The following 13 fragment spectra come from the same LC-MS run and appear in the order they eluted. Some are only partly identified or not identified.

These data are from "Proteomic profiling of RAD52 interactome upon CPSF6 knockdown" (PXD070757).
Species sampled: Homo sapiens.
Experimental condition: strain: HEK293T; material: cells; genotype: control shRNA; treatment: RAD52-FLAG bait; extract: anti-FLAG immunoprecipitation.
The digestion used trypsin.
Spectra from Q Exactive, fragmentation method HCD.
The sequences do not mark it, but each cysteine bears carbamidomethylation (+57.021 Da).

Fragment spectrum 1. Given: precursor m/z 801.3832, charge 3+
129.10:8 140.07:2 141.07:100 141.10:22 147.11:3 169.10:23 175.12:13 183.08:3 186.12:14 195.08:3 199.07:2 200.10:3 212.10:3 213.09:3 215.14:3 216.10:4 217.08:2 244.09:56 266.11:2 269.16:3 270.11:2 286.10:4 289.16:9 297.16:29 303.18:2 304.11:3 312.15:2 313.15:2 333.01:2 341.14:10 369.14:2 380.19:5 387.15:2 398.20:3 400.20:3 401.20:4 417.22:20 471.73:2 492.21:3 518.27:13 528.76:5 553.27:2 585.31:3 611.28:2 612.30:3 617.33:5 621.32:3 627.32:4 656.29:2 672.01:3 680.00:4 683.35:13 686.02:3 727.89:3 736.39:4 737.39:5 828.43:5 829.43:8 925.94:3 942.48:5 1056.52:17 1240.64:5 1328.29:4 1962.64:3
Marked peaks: -
Proposed sequence: unassigned
Measured neutral mass: 2401.128 Da

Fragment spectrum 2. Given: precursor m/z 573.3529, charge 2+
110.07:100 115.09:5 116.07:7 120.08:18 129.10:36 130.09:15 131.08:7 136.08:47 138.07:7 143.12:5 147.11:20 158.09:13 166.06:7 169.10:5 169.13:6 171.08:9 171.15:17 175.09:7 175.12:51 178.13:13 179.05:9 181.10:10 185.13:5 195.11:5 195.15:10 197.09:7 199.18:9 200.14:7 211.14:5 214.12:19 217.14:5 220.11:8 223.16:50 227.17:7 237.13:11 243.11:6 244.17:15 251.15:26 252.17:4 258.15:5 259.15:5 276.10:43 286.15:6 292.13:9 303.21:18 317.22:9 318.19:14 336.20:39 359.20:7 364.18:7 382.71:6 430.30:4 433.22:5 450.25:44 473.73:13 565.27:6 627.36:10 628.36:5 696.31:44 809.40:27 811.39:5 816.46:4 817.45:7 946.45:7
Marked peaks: -
Proposed sequence: no peptide assigned
Measured neutral mass: 1144.691 Da
Seems to contain ions of: VVHIMDFQR [z=2] - y1 175.12, b3 336.20, y3 450.25, y4 565.27, y5 696.31, y6 809.40, y7 946.45

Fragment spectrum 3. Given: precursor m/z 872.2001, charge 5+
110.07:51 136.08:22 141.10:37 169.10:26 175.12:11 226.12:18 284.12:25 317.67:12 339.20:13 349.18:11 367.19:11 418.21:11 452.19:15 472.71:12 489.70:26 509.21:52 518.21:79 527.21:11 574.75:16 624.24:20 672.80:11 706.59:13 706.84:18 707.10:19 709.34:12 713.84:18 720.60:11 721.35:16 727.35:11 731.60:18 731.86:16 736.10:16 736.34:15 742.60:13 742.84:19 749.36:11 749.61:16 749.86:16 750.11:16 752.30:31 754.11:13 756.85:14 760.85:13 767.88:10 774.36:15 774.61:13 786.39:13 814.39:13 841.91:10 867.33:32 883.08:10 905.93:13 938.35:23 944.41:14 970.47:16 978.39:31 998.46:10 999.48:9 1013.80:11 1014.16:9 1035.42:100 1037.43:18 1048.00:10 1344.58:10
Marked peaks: -
Proposed sequence: none found
Measured neutral mass: 4355.964 Da

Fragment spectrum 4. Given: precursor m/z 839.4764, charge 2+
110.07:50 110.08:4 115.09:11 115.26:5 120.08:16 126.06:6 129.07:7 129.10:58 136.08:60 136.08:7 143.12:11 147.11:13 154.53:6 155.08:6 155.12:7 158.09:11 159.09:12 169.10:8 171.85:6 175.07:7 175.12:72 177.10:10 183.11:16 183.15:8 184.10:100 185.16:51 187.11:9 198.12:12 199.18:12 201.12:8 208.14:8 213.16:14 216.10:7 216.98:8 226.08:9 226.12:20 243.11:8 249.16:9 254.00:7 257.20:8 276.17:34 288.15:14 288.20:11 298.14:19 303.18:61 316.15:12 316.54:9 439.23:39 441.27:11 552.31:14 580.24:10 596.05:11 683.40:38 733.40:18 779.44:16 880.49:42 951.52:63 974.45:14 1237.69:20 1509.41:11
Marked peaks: -
Proposed sequence: no confident match
Measured neutral mass: 1676.938 Da

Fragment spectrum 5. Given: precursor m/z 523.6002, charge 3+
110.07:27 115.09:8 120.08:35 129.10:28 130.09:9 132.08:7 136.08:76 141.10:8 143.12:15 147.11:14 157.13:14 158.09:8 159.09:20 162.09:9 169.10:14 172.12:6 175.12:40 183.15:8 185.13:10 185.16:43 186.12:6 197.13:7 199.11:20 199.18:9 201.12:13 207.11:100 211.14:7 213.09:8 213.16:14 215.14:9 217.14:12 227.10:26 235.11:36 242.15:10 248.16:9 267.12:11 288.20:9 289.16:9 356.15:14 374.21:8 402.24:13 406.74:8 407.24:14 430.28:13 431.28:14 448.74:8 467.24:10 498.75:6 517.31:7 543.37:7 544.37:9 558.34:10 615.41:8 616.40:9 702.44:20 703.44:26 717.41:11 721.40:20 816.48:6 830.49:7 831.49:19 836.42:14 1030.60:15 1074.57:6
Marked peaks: -
Proposed sequence: none found
Measured neutral mass: 1567.779 Da

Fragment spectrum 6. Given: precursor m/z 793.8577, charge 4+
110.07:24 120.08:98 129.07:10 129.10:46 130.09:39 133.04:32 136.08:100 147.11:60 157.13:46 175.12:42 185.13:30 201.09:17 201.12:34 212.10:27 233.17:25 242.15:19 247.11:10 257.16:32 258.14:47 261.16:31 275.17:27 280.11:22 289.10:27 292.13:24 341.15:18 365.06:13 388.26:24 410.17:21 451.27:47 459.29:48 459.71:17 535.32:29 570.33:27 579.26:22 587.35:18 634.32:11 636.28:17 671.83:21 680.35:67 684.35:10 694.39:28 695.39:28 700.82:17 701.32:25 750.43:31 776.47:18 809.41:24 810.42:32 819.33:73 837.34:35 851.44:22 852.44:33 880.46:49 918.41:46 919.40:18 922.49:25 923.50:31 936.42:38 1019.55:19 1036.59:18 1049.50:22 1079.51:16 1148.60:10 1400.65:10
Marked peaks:
| m/z | ion |
|---|---|
| 147.11 | y1 |
| 275.17 | y2 |
| 388.26 | y3 |
| 459.29 | y4 |
| 587.35 | y5 |
| 579.26 | b6 |
| 636.28 | b7 |
| 837.34 | b10 |
| 936.42 | b11 |
| 1049.50 | b12 |
| 129.10 | y1-H2O |
| 130.09 | y1-NH3 |
| 257.16 | y2-H2O |
| 258.14 | y2-NH3 |
| 570.33 | y5-NH3 |
| 819.33 | b10-H2O |
| 410.17 | b10-H2O^2 |
| 918.41 | b11-H2O |
| 459.71 | b11-H2O^2 |
| 129.07 | int. AG |
| 157.13 | int. AI-CO |
| 185.13 | int. AI |
| 201.09 | int. AE |
| 242.15 | int. IQ |
| 289.10 | int. QC |
| 292.13 | int. QY |
| 110.07 | imm H |
| 120.08 | imm F |
| 133.04 | imm C(cam) |
| 136.08 | imm Y |
Proposed sequence: DSHPAAGGGSVLCFGQCQYTAEEYQAIQK (prob. 0.90)
Modified residues: only the fixed ones | Precursor mass error: -0.3 ppm | Measured neutral mass: 3171.402 Da

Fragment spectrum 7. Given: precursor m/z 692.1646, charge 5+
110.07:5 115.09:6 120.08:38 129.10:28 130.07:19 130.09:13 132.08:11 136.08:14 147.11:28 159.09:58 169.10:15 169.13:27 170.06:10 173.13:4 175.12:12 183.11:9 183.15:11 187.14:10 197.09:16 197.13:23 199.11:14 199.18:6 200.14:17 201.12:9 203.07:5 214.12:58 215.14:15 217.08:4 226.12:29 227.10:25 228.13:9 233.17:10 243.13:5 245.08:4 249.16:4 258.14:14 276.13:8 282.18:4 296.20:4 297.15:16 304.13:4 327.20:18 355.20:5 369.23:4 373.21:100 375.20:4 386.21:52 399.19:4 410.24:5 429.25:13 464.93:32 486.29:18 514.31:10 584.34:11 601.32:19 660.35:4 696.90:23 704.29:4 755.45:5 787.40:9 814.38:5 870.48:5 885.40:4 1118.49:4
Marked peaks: -
Proposed sequence: none found
Measured neutral mass: 3455.787 Da

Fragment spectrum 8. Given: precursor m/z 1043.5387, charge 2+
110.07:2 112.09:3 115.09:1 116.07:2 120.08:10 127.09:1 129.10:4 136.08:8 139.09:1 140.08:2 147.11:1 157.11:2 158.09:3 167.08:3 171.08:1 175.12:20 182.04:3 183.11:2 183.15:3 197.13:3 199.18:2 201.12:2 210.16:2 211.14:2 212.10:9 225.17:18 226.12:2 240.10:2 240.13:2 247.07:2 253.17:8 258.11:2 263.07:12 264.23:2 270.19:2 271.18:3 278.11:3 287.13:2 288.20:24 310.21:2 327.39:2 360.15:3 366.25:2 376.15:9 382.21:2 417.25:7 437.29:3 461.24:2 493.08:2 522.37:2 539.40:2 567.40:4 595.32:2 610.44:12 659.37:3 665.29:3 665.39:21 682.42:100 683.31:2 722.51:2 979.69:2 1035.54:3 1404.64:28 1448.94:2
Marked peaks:
| m/z | ion |
|---|---|
| 175.12 | y1 |
| 288.20 | y2 |
| 417.25 | y3 |
| 659.37 | y5 |
| 1404.64 | y11 |
| 270.19 | b2 |
| 567.40 | b5 |
| 682.42 | b6 |
| 157.11 | y1-H2O |
| 158.09 | y1-NH3 |
| 271.18 | y2-NH3 |
| 253.17 | b2-NH3 |
| 366.25 | b3-NH3 |
| 437.29 | b4-NH3 |
| 665.39 | b6-NH3 |
| 539.40 | a5 |
| 240.10 | int. EQ-H2O |
| 258.11 | int. EQ |
| 112.09 | imm R-NH3 |
Proposed sequence: RLLALDPMMEQEIEEIR (prob. 0.90)
Modified residues: none | Precursor mass error: +1.4 ppm | Measured neutral mass: 2085.063 Da

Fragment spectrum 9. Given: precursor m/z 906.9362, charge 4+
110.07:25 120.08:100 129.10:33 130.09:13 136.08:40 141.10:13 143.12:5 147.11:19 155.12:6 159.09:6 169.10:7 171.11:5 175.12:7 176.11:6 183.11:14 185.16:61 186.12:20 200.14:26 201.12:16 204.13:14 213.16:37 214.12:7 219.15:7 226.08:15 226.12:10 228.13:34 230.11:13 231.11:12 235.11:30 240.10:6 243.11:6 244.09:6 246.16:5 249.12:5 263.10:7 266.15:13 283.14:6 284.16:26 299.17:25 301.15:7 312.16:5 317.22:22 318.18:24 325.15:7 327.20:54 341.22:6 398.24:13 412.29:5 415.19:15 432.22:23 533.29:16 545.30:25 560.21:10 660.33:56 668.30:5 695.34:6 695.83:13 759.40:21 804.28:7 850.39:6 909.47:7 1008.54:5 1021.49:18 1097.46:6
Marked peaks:
| m/z | ion |
|---|---|
| 147.11 | y1 |
| 204.13 | y2 |
| 318.18 | y3 |
| 432.22 | y4 |
| 545.30 | y5 |
| 660.33 | y6 |
| 759.40 | y7 |
| 1021.49 | y9 |
| 213.16 | b2 |
| 327.20 | b3 |
| 129.10 | y1-H2O |
| 130.09 | y1-NH3 |
| 186.12 | y2-H2O |
| 301.15 | y3-NH3 |
| 415.19 | y4-NH3 |
| 185.16 | a2 |
| 183.11 | int. SI-H2O |
| 200.14 | int. IN-CO |
| 201.12 | int. SI |
| 214.12 | int. NV |
| 226.08 | int. NE-H2O |
| 228.13 | int. IN |
| 230.11 | int. TQ |
| 235.11 | int. DF-CO |
| 243.11 | int. QN |
| 244.09 | int. NE |
| 263.10 | int. DF |
| 299.17 | int. NLA |
| 341.22 | int. INL |
| 110.07 | imm H |
| 120.08 | imm F |
| 136.08 | imm Y |
| 159.09 | imm W |
Proposed sequence: VINLANEM[Oxidation]FGYNGWAHSITQQNVDFVDLNNGK (prob. 0.90)
Modified residues: oxidation on M8 | Precursor mass error: +1.5 ppm | Measured neutral mass: 3623.716 Da

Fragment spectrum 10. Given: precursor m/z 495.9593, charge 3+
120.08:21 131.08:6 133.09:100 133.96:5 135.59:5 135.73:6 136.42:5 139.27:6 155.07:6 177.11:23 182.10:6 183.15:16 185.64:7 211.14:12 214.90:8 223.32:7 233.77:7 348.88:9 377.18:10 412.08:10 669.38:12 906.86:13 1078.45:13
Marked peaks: -
Proposed sequence: no peptide assigned
Measured neutral mass: 1484.856 Da

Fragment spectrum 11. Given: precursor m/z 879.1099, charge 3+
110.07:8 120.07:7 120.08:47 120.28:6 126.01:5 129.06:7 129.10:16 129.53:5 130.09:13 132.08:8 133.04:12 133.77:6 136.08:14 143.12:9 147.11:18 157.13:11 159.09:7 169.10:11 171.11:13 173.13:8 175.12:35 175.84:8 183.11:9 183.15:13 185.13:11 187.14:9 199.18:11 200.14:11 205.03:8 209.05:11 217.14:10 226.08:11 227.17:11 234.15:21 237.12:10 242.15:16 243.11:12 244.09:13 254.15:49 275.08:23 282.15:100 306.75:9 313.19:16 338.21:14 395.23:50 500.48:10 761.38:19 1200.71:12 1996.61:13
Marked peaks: -
Proposed sequence: no reliable match
Measured neutral mass: 2634.308 Da

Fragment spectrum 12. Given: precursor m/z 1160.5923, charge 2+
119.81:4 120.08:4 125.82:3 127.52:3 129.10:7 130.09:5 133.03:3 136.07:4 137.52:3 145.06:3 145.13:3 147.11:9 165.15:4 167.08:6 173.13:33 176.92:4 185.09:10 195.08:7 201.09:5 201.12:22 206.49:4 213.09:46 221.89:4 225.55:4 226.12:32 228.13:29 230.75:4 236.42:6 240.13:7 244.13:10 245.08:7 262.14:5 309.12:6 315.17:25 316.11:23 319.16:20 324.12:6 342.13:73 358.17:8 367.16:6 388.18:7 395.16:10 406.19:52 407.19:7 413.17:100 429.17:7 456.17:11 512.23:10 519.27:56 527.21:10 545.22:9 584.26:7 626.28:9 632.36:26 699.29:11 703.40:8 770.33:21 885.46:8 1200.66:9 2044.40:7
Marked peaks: -
Proposed sequence: no confident match
Measured neutral mass: 2319.170 Da

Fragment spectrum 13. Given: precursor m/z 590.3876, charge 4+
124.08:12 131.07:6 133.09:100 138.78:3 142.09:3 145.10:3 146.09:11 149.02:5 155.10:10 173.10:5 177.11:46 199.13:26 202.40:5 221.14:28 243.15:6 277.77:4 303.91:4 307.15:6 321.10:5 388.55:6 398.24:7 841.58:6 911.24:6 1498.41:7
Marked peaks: -
Proposed sequence: not identified
Measured neutral mass: 2357.521 Da